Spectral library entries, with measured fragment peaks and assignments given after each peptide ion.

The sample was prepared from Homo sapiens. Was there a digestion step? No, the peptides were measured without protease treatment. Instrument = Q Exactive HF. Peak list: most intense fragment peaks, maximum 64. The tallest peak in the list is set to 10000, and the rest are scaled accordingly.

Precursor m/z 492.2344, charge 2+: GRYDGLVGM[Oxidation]
70.0657/3663
71.0608/6071
72.0450/625
72.0813/6828 (Imm-V)
72.1424/1436
74.0241/839
74.0605/1758
84.0448/1059
84.0812/1187
85.0762/748
86.0967/7380 (Imm-L/I)
88.0218/1883
91.0577/867
99.0920/1307
100.0757/572
101.0708/734
104.0702/688
110.0714/574
116.0705/567
120.0806/3396
122.0814/545
124.0392/571
129.1021/2440
133.0783/797
136.0753/1047 (Imm-Y)
145.0970/694
147.1124/718
150.0584/697
153.1383/3423
159.0760/6095 (y2-CH4SO)
159.1128/791
166.0528/6344 (y1)
166.0854/609
171.0769/1084
173.1280/600
187.1260/1322
187.1432/895
205.0643/831 (y2-H2O)
207.0795/918
223.0744/10000 (y2)
256.1288/544
322.1432/750 (y3)
349.1198/755
349.6215/778
356.7340/1055
358.1277/732
398.1093/747
398.2486/705
417.3308/2327
420.9921/761
421.9923/1127
439.7706/1084
460.2343/812 (p-CH4SO(2+))
473.3590/788
473.7784/1256
474.2054/645 (b4-H2O)
549.2349/831 (b5)
634.3269/1776 (a6)
662.3247/4733 (b6)
712.4549/1281
733.3973/4528 (a7)
761.3913/3494 (b7)
813.4978/981
818.4136/1859 (b8)
Match probability: 98%

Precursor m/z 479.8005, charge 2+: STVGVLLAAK
70.0657/4561
71.0611/461
71.5331/595
72.0814/10000 (Imm-V)
74.0606/1307 (Imm-T)
83.0610/473
84.0449/645
84.0813/1366 (Imm-K-NH3)
86.0606/437
86.0969/3462 (Imm-L/I)
100.0761/1240
101.0715/982
102.0553/435
104.0533/3542
106.0490/914
113.0714/682
116.0709/828
120.0809/746
127.0868/617
129.1024/2369 (y1-H2O)
130.0862/761 (y1-NH3)
131.0815/1348
131.1291/817
136.0757/446
141.0660/461
143.0813/652
143.1178/1039
145.0973/1909
147.1127/1777 (y1)
157.0972/641
159.0767/1201
159.1131/540
161.0922/1125 (a2)
171.0764/497 (b2-H2O)
171.1129/1169
173.0923/1508
173.1284/1180
187.1080/487
189.0870/1437 (b2)
199.1083/565
201.1231/734 (y2-NH3)
205.1006/489
230.1502/406
240.1338/853
260.1964/680
270.1440/619 (b3-H2O)
289.1869/476 (y3)
314.1354/771
330.1667/505
348.1365/706
373.2812/484
471.2034/760
515.3525/723 (y5)
565.3284/682
565.8287/1113
566.3302/2275
601.3903/572
671.4448/2019 (y7)
688.4573/422
702.4394/2272
770.5127/1017 (y8)
801.5057/953
932.5457/422
933.5461/492
Match probability: 99%

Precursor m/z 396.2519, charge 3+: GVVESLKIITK
83.0855/277
84.0446/547 (Imm-E-H2O)
84.0809/1802 (Imm-K-NH3)
85.0762/563
86.0966/2024 (Imm-L/I)
88.0217/1608
99.0916/269
101.0710/585
102.0550/498 (Imm-E)
104.0528/297
120.0807/2996
123.1168/703
126.0912/343
129.1019/10000 (a2)
130.0856/601 (y1-NH3)
133.0788/695
136.0754/3506
143.0938/470
143.1174/1592
147.1122/1177 (y1)
153.1379/771
157.0968/1276 (b2)
166.0857/1365
171.1127/539
173.1283/432
184.1325/357
186.1236/396
187.1260/671
187.1438/2739
193.1373/272
201.1224/2061
202.1068/518
207.1118/1095
215.1382/417
229.1175/1231
234.6788/442
248.1590/713 (y2)
265.1526/696
302.1654/440
302.1958/391
302.6690/508
319.1095/753
334.1928/342
345.2035/701
349.1202/1023
361.2435/279 (y3)
371.7494/308
373.7214/380
374.1708/887
401.7722/594 (y7(2+))
457.2855/663 (y8-H2O(2+))
466.2915/609 (y8(2+))
512.1819/332
515.8278/1394 (y9(2+))
529.3009/315
557.3181/326
558.3087/307
575.3331/374
602.4223/374 (y5)
690.2927/344
802.5408/1210 (y7)
803.5308/474
855.3714/735
931.5728/474 (y8)
Match probability: 99%

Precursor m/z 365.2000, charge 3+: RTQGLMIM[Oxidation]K
81.0704/283
84.0449/710 (Imm-Q-NH3)
84.0812/3289 (Imm-K-NH3)
86.0969/4934 (Imm-L/I)
101.0713/335 (Imm-Q)
102.0916/692
104.0531/604 (Imm-M)
110.0714/374
120.0809/621
123.1169/1119
129.1023/10000 (y1-H2O)
130.0863/1292 (y1-NH3)
132.1021/341
136.0759/335
147.1127/1798 (y1)
157.0970/839
159.1128/787
171.1493/472
184.1330/319
184.1695/252
193.1384/1733
202.1073/962
215.1517/1302
234.1772/430
243.1463/624
258.1553/295 (b2)
284.1857/856
294.1486/273 (y2)
317.8794/344
332.5553/996
334.7281/558
346.2236/437
355.1930/353
380.7083/308
407.2351/239 (y3)
410.7466/275
411.2408/246
412.7081/507
415.2403/378 (a4)
417.7478/284
419.2031/552
419.7511/582
426.2092/263 (b4-NH3)
428.2465/476
428.7416/373
431.7424/313
437.2520/2021
443.2356/1467 (b4)
456.7953/315
460.2458/457 (y8-H2O(2+))
469.2512/2947 (y8(2+))
474.2757/323 (y4-CH4SO)
498.3410/255
518.2728/802
538.2733/590 (y4)
555.7943/232
556.3162/420 (b5)
585.3748/295
614.3242/226
629.4040/378
692.3903/313
727.3888/682
745.4028/245
791.3906/427
Match probability: 98%

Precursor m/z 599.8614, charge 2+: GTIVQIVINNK
84.0449/511 (Imm-Q-NH3)
84.0811/991 (Imm-K-NH3)
86.0967/10000 (Imm-L/I)
88.0395/579
89.0601/456
92.0490/396
102.0552/449
103.2836/379
110.0712/959
120.0806/2083
129.1022/2612 (y1-H2O)
130.0645/638
136.0751/2010
140.1180/450
143.1168/393
153.1376/695
157.3786/449
159.0761/880 (b2)
159.0909/497
173.1275/596
179.2205/374
185.1649/459
201.1206/416
210.1485/935
213.1588/520
228.1348/911
228.1577/933
235.1483/353
242.1464/481
245.1854/698
254.1484/2739 (b3-H2O)
272.1594/1118 (b3)
277.6749/418
298.1641/493
337.2113/1609
341.2195/429 (int. IVQ)
355.2229/2153
375.1969/1395 (y3)
471.3527/515
485.5052/463
487.2211/427
488.2786/991 (y4)
496.2611/368
563.3778/927
581.3905/3164
586.5208/763
586.6037/566
587.3505/1155 (y5)
588.9791/461
627.2702/1356
682.3730/539
693.4011/403
700.4314/1481 (y6)
772.4269/1442
828.4907/630 (y7)
927.5527/554 (y8)
Match probability: 99%